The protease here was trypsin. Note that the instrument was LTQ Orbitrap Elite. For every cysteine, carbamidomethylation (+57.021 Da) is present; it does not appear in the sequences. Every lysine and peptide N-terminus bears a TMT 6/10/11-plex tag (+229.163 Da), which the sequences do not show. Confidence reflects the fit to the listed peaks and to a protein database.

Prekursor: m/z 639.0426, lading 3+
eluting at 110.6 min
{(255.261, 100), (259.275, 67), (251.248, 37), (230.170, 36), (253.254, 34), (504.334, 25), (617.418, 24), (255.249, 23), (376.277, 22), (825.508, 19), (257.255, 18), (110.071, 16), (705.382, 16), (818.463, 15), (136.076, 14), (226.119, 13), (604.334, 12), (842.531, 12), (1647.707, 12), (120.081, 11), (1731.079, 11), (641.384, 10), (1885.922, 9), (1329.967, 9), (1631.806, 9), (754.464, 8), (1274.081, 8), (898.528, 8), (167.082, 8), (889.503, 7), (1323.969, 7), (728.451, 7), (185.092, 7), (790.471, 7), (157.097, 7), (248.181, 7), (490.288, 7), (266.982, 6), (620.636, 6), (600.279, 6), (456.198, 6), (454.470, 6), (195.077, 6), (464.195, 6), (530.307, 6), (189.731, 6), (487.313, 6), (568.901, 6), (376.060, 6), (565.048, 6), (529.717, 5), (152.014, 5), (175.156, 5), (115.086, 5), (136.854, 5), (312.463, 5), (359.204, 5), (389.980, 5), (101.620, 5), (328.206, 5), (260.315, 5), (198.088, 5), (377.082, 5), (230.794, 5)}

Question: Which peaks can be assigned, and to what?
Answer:
- 376.277: y1 +K
- 504.334: y2 +Q
- 617.418: y3 +L
- 842.531: y5 +PQ
- 490.288: b2 +LM[Oxidation]
- 604.334: b3 +N
- 705.382: b4 +T
- 818.463: b5 +L
- 889.503: b6 +A
- 487.313: y2-17
- 728.451: y4-17
- 825.508: y5-17
- 641.384: b4-64
- 754.464: b5-64
- 790.471: a5
- 230.170: intact tag

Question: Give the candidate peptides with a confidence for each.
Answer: LM[Oxidation]NTLAPSPQLQK [almost certain]

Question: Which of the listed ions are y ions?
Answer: y1, y2, y3 and y5.

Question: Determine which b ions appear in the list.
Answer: b2, b3, b4, b5 and b6.